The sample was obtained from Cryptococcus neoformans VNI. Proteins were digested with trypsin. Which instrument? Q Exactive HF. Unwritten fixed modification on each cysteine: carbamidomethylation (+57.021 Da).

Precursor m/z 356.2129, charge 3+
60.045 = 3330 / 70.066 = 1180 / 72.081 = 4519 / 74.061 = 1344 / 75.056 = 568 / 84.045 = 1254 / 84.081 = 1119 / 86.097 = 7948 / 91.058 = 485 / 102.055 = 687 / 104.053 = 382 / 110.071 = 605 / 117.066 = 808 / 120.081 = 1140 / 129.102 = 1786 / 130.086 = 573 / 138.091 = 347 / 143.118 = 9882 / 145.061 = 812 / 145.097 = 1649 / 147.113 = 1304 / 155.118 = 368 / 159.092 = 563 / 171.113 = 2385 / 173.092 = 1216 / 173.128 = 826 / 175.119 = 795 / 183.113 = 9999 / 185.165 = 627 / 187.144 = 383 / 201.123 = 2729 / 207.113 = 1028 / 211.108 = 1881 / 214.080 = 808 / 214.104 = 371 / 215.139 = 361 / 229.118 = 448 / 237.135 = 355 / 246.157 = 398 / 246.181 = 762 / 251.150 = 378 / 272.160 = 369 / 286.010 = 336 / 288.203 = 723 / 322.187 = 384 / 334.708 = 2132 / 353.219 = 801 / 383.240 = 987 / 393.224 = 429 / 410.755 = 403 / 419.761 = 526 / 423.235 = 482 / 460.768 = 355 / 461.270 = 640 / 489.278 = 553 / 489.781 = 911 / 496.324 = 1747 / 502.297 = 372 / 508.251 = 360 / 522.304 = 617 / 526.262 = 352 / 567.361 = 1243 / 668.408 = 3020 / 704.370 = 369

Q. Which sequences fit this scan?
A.
1. EVGITALHVK: high

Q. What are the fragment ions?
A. imm. V (72.081); y1^2+ (74.061); imm. E-18 (84.045); imm. K-17 (84.081); imm. L/I (86.097); a1 (102.055); imm. H (110.071); y1-18 (129.102); y1-17 (130.086); y1 (147.113); a2 (201.123); b2-18 (211.108); b2 (229.118); y2 (246.181); int. GIT (272.160); int. ALH (322.187); y6^2+ (334.708); y3 (383.240); y8-18^2+ (410.755); y8^2+ (419.761); int. TALH (423.235); b9^2+ (460.768); y4 (496.324); y5 (567.361); y6 (668.408)

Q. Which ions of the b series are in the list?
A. b2 and b9.

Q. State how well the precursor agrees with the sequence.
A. Calculated m/z: 356.2134; error: -1.3 ppm.

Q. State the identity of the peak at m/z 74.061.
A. The peak at m/z 74.061 belongs to y1^2+, i.e. the last residue (K), charge 2+.

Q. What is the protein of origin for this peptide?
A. Small subunit ribosomal protein S14 (CNAG_05904, J9VUD6), residues 86 to 95.